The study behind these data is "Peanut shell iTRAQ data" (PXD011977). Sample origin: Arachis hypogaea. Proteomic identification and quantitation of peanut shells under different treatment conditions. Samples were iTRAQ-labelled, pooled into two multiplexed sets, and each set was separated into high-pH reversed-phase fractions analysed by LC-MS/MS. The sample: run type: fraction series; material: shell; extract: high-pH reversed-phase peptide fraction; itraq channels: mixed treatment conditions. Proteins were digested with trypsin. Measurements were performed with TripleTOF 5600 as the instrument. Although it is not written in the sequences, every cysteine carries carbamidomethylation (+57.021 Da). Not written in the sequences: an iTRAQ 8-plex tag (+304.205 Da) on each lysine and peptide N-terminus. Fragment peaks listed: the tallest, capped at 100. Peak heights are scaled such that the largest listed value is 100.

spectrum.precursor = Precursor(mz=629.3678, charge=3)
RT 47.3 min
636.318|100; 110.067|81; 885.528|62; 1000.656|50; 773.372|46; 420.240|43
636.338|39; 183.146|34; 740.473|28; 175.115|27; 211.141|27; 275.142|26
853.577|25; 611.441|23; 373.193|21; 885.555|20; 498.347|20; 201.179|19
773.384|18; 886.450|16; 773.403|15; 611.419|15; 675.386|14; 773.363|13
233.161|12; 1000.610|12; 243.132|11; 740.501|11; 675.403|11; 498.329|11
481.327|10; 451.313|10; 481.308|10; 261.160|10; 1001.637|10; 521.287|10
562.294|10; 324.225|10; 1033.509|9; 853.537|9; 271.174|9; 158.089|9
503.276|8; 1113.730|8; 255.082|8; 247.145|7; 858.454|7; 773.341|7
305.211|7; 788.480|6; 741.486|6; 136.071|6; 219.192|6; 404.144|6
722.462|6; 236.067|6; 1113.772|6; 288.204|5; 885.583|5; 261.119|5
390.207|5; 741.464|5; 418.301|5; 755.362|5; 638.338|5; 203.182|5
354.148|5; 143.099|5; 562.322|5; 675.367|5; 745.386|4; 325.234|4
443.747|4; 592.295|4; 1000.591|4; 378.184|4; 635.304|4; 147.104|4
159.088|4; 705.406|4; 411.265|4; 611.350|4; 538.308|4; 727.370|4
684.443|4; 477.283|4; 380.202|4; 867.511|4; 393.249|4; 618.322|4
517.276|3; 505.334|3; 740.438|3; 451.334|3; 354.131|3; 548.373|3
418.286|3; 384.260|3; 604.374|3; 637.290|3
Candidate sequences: {"DTDHLFLELPLLR": "near certain, 99%"}
Mods: only the fixed ones; Formula: C80[13C]7H140N21[15N]O24; Theoretical neutral mass: 1885.0616 Da; Error: +10.6 ppm; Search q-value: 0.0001; Stretches of unproven order: P10-L11, L12-R13
Peak assignments: [(271.17, "y2-NH3"), (288.20, "y2"), (305.21, "tag ion"), (378.18, "b4-H2O++"), (384.26, "y3-NH3"), (420.24, "b1"), (481.31, "y4-NH3"), (498.35, "y4"), (503.28, "b2-H2O"), (517.28, "b6++"), (521.29, "b2"), (611.42, "y5"), (636.32, "b3"), (638.34, "b8++"), (722.46, "y6-H2O"), (740.47, "y6"), (755.36, "b4-H2O"), (773.37, "b4"), (853.54, "y7"), (886.45, "b5"), (1000.61, "y8"), (1033.51, "b6")]